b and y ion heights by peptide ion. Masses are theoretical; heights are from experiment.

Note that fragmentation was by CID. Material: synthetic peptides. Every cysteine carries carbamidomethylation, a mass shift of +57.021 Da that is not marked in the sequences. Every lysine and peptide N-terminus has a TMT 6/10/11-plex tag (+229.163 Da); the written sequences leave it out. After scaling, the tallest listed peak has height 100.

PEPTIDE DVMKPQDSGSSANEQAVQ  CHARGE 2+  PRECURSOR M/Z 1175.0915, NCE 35
345.1971 3 b(1)
444.2656 2 b(2)
575.3060 6 b(3)
752.3975 2 b(10)++
795.9135 4 b(11)++
831.4321 5 b(12)++
888.4536 20 b(13)++
932.5640 52 b(4)
933.4272 13 y(9)
952.9749 31 b(14)++
990.4487 1 y(10)
1002.9965 5 y(17)++
1017.0042 68 b(15)++
1029.6167 4 b(5)
1052.5227 77 b(16)++
1077.4807 10 y(11)
1102.0569 100 b(17)++
1157.6753 12 b(6)
1272.7023 61 b(7)
1359.7343 5 b(8)
1416.7557 4 b(9)
1417.6190 20 y(14)
1503.7877 4 b(10)
1590.8198 2 b(11)
1661.8569 4 b(12)
1774.8768 4 y(15)
1775.8998 5 b(13)
1904.9424 2 b(14)
1905.9174 3 y(16)

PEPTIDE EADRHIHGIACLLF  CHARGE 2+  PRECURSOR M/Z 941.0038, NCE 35
359.2128 3 b(1)
430.2499 4 b(2)
544.7936 2 b(7)++
545.2769 23 b(3)
552.2850 1 y(4)
573.3043 4 b(8)++
623.3221 1 y(5)
629.8463 17 b(9)++
665.3649 13 b(10)++
668.8690 2 y(11)++
701.3780 5 b(4)
726.3824 2 y(12)++
745.3802 15 b(11)++
761.9010 1 y(13)++
793.4277 4 y(7)
801.9222 63 b(12)++
838.4369 10 b(5)
858.4643 100 b(13)++
930.4866 8 y(8)
951.5209 6 b(6)
1043.5707 2 y(9)
1088.5798 18 b(7)
1145.6013 2 b(8)
1180.6295 3 y(10)
1258.6854 6 b(9)
1329.7225 3 b(10)
1336.7307 18 y(11)
1522.7947 2 y(13)

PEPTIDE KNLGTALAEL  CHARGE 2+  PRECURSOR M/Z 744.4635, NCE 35
486.8158 6 b(5)++
522.3343 21 b(6)++
578.8763 56 b(7)++
587.4281 2 b(1)
614.3949 40 b(8)++
678.9162 100 b(9)++
701.4710 2 b(2)
814.5551 2 b(3)
871.5765 1 b(4)
972.6243 2 b(5)
1043.6614 3 b(6)
1156.7454 2 b(7)
1227.7825 2 b(8)

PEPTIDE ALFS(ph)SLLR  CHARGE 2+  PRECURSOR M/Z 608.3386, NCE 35
175.1190 6 y(1)
244.6632 2 y(4)++
288.2030 18 y(2)
301.2073 11 b(1)
328.1624 4 y(5)++
401.2871 7 y(3)
414.2914 14 b(2)
458.2386 4 y(7)++
488.3191 100 y(4)
561.3598 28 b(3)
655.3174 4 y(5)
728.3582 4 b(4)
802.3859 5 y(6)
815.3902 5 b(5)
915.4700 4 y(7)
928.4742 9 b(6)
1041.5583 20 b(7)

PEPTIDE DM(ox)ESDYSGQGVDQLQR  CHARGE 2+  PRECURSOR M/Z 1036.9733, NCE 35
345.1971 16 b(1)
416.2616 2 y(3)
492.2325 3 b(2)
544.3202 99 y(4)
621.2751 13 b(3)
625.8098 5 y(11)++
659.3471 14 y(5)
683.3233 5 y(12)++
708.3072 5 b(4)
726.8393 3 y(13)++
758.4155 12 y(6)
791.3606 2 y(14)++
815.4370 24 y(7)
823.3341 66 b(5)
864.8783 7 y(15)++
943.4955 7 y(8)
986.3975 44 b(6)
1000.5170 34 y(9)
1073.4294 11 b(7)
1087.5491 21 y(10)
1130.4509 3 b(8)
1250.6124 100 y(11)
1258.5095 14 b(9)
1365.6393 12 y(12)
1414.5994 9 b(11)
1452.6714 21 y(13)
1529.6263 44 b(12)
1581.7140 7 y(14)
1657.6849 1 b(13)
1728.7494 16 y(15)
1898.8275 9 b(15)

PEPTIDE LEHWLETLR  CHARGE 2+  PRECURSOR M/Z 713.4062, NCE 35
288.2030 5 y(2)
316.1923 1 y(5)++
343.2543 29 b(1)
389.2507 45 y(3)
398.2212 18 b(4)++
454.7632 17 b(5)++
472.2969 81 b(2)
477.7614 3 y(7)++
518.2933 15 y(4)
519.2845 36 b(6)++
542.2827 4 y(8)++
569.8083 33 b(7)++
609.3558 51 b(3)
626.3504 12 b(8)++
631.3774 24 y(5)
795.4351 28 b(4)
817.4567 38 y(6)
908.5192 30 b(5)
954.5156 100 y(7)
1037.5618 59 b(6)
1083.5582 67 y(8)
1138.6094 9 b(7)
1251.6935 20 b(8)

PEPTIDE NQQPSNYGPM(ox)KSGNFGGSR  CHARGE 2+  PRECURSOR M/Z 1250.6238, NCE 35
376.1939 12 y(4)
472.2717 38 b(2)
523.2623 12 y(5)
600.3303 100 b(3)
694.3267 25 y(7)
781.3588 12 y(8)
784.4151 19 b(5)
898.4580 44 b(6)
932.4748 6 b(13)++
950.9623 62 y(16)++
1014.9916 19 y(17)++
1061.5214 50 b(7)
1063.0305 44 b(15)++
1091.5413 25 b(16)++
1118.5428 31 b(8)
1138.6166 31 y(9)
1163.5680 25 b(18)++
1215.5956 44 b(9)
1439.7263 25 y(12)
1602.7896 19 y(13)
1716.8325 19 y(14)
1719.8889 6 b(11)
1803.8645 12 y(15)
1900.9174 12 y(16)
1977.9852 12 b(14)

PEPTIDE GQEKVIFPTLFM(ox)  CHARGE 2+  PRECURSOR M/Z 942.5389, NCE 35
313.1216 6 y(2)
415.2502 2 b(2)
426.2057 3 y(3)
527.2534 1 y(4)
544.2928 6 b(3)
557.3552 21 b(6)++
624.3062 35 y(5)
630.8895 69 b(7)++
679.4158 5 b(8)++
729.9397 36 b(9)++
771.3746 26 y(6)
786.4817 100 b(10)++
860.0159 74 b(11)++
884.4586 5 y(7)
901.5507 19 b(4)
1000.6191 20 b(5)
1113.7032 56 b(6)
1260.7716 85 b(7)
1340.7849 3 y(9)
1458.8721 4 b(9)
1571.9562 5 b(10)

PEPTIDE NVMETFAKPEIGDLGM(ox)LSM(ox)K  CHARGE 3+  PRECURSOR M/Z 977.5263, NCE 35
376.2757 15 y(1)
690.3915 92 b(8)++
703.3646 15 b(4)
803.4392 38 b(10)++
804.4123 15 b(5)
859.9812 31 b(11)++
888.4919 8 b(12)++
927.4841 15 y(6)
946.0054 100 b(13)++
951.4807 23 b(6)
955.0306 15 y(13)++
1002.5474 15 b(14)++
1022.5178 15 b(7)
1040.5681 15 y(7)
1114.6072 15 y(16)++
1212.6166 15 y(9)
1325.7007 8 y(10)
1379.7758 15 b(8)
1551.7960 8 y(12)

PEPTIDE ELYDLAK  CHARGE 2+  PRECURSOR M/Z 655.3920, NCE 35
359.2128 29 b(1)
376.2757 22 y(1)
447.3128 18 y(2)
472.2969 26 b(2)
560.3969 88 y(3)
635.3602 18 b(3)
675.4238 21 y(4)
750.3871 100 b(4)
838.4872 30 y(5)
863.4712 14 b(5)
934.5083 14 b(6)
951.5712 28 y(6)

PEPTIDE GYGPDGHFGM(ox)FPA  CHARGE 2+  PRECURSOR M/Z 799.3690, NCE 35
334.1761 4 y(3)
450.2550 3 b(2)
457.2219 6 b(7)++
507.2765 2 b(3)
530.7561 7 b(8)++
538.2330 2 y(5)
546.2344 1 y(10)++
559.2668 5 b(9)++
632.7845 20 b(10)++
685.3014 7 y(6)
706.3188 100 b(11)++
719.3562 24 b(5)
754.8452 6 b(12)++
776.3776 5 b(6)
822.3604 1 y(7)
879.3818 10 y(8)
913.4365 17 b(7)
1060.5050 10 b(8)
1091.4615 1 y(10)
1117.5264 2 b(9)
1148.4829 2 y(11)
1264.5618 3 b(10)
1411.6302 2 b(11)

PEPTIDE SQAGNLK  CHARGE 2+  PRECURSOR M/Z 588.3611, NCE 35
317.2022 28 b(1)
330.7157 3 y(4)++
366.2343 2 y(5)++
376.2757 62 y(1)
430.2636 8 y(6)++
445.2608 38 b(2)
489.3598 41 y(2)
516.2979 42 b(3)
573.3194 100 b(4)
603.4027 16 y(3)
660.4242 61 y(4)
687.3623 30 b(5)
731.4613 58 y(5)
800.4464 32 b(6)
859.5199 24 y(6)

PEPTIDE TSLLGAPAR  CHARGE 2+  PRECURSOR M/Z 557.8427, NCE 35
175.1190 21 y(1)
331.2179 19 b(1)
343.2088 13 y(3)
349.2214 1 y(7)++
414.2459 8 y(4)
418.2499 17 b(2)
471.2674 36 y(5)
531.3340 35 b(3)
584.3515 27 y(6)
644.4180 35 b(4)
697.4355 17 y(7)
701.4395 45 b(5)
772.4766 100 b(6)
784.4676 42 y(8)
869.5294 4 b(7)
940.5665 46 b(8)

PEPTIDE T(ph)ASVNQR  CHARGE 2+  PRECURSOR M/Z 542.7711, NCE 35
175.1190 34 y(1)
302.1641 2 y(5)++
303.1775 11 y(2)
337.6826 5 y(6)++
411.1842 50 b(1)
417.2205 43 y(3)
482.2213 24 b(2)
516.2889 57 y(4)
569.2534 8 b(3)
603.3209 23 y(5)
668.3218 14 b(4)
674.3580 100 y(6)
782.3647 17 b(5)
910.4233 21 b(6)